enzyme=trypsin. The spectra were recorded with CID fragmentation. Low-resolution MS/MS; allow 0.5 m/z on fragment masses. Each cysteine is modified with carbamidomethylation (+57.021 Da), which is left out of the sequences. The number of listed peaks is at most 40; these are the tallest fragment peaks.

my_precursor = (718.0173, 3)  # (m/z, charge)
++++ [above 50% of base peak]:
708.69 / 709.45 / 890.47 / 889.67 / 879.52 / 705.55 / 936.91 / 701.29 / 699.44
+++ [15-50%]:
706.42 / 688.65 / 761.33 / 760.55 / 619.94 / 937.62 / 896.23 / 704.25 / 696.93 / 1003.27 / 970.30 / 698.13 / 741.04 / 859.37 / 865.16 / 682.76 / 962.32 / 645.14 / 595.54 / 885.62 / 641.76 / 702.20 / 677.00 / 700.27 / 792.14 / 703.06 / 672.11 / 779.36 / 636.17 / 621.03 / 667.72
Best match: unidentified